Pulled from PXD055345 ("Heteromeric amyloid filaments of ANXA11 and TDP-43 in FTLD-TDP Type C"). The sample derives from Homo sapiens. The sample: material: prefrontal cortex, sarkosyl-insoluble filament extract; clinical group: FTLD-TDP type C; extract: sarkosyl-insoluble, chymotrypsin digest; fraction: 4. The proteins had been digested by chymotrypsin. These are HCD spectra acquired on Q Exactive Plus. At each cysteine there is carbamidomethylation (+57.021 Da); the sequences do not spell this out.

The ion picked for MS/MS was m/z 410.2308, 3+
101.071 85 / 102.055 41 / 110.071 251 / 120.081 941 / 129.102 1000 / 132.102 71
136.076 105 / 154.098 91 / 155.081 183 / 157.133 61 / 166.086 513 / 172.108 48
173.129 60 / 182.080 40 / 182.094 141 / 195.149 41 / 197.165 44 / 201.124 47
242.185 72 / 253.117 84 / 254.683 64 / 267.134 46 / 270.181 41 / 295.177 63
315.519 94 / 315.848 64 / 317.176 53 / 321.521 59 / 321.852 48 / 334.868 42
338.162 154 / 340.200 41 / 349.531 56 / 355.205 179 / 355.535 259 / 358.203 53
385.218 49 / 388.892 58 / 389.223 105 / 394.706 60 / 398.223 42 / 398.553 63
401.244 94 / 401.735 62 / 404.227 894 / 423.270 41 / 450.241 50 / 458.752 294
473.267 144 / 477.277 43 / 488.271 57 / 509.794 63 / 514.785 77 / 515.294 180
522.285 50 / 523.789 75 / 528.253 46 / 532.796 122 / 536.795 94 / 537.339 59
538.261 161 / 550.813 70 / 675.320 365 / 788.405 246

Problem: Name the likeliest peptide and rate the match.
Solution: QAIKIHRDTF (confident, 99%)

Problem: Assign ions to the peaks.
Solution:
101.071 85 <a1+> / 102.055 41 <unassigned> / 110.071 251 <Imm-H> / 120.081 941 <Imm-F> / 129.102 1000 <unassigned> / 132.102 71 <unassigned>
136.076 105 <unassigned> / 154.098 91 <unassigned> / 155.081 183 <unassigned> / 157.133 61 <unassigned> / 166.086 513 <y1+> / 172.108 48 <a2+>
173.129 60 <unassigned> / 182.080 40 <unassigned> / 182.094 141 <b2-H2O+> / 195.149 41 <unassigned> / 197.165 44 <unassigned> / 201.124 47 <unassigned>
242.185 72 <IK internal> / 253.117 84 <unassigned> / 254.683 64 <unassigned> / 267.134 46 <y2+> / 270.181 41 <unassigned> / 295.177 63 <b3-H2O+>
315.519 94 <unassigned> / 315.848 64 <unassigned> / 317.176 53 <unassigned> / 321.521 59 <unassigned> / 321.852 48 <unassigned> / 334.868 42 <unassigned>
338.162 154 <y5++> / 340.200 41 <unassigned> / 349.531 56 <unassigned> / 355.205 179 <unassigned> / 355.535 259 <unassigned> / 358.203 53 <unassigned>
385.218 49 <unassigned> / 388.892 58 <unassigned> / 389.223 105 <unassigned> / 394.706 60 <y6++> / 398.223 42 <unassigned> / 398.553 63 <unassigned>
401.244 94 <unassigned> / 401.735 62 <unassigned> / 404.227 894 <precursor-H2O+++> / 423.270 41 <b4-H2O+> / 450.241 50 <y7-NH3++> / 458.752 294 <y7++>
473.267 144 <b8-NH3++> / 477.277 43 <unassigned> / 488.271 57 <unassigned> / 509.794 63 <unassigned> / 514.785 77 <unassigned> / 515.294 180 <y8++>
522.285 50 <unassigned> / 523.789 75 <b9-NH3++> / 528.253 46 <unassigned> / 532.796 122 <unassigned> / 536.795 94 <unassigned> / 537.339 59 <b5-NH3+>
538.261 161 <y4+> / 550.813 70 <y9++> / 675.320 365 <y5+> / 788.405 246 <y6+>

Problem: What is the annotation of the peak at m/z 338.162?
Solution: That peak, m/z 338.162, is y5++: the last 5 residues (HRDTF), charge 2+.